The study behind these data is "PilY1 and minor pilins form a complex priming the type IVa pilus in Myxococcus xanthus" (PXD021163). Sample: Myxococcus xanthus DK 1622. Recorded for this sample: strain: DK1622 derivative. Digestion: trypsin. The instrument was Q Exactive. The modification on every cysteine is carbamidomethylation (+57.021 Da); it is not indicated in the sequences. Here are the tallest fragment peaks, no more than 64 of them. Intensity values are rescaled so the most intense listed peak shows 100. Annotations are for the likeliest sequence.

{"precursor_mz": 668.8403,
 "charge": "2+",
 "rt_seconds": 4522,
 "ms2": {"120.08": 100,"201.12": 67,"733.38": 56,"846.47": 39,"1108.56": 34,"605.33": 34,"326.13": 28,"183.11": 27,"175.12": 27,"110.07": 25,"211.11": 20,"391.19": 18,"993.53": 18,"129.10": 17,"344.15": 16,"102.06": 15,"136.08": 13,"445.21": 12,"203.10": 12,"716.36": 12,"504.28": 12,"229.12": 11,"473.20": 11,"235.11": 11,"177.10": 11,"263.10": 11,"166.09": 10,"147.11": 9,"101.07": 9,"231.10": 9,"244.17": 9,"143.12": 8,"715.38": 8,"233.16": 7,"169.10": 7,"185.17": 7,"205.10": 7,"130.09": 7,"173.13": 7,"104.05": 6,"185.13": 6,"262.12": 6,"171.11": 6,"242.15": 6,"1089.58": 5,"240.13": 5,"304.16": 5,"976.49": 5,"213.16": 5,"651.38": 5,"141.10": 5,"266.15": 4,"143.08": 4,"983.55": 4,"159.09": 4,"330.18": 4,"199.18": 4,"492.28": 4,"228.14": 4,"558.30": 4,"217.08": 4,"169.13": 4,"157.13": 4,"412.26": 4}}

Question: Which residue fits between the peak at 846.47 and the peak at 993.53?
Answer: The residue matching the gap of 147.06 is phenylalanine (F), residue mass 147.07.

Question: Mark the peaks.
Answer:
120.08  imm(F)
201.12  a2
733.38  y6
846.47  y7
1108.56  y9
605.33  y5
326.13  b3-H2O
175.12  y1
211.11  b2-H2O
391.19  y3
993.53  y8
344.15  b3
102.06  a1
716.36  y6-NH3
504.28  y4
229.12  b2
473.20  b4-H2O
235.11  internal DF-CO
263.10  internal DF
101.07  imm(Q)
715.38  y6-H2O
242.15  internal LQ
304.16  y2
217.08  internal SE

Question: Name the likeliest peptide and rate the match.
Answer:
- EVDFLQTLSER, probability 99%

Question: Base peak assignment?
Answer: The peak at m/z 120.08 comes from imm(F), that is, the immonium ion of phenylalanine.

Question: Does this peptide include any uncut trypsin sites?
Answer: There are none.

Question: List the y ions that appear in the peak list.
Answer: y1, y2, y3, y4, y5, y6, y7, y8 and y9.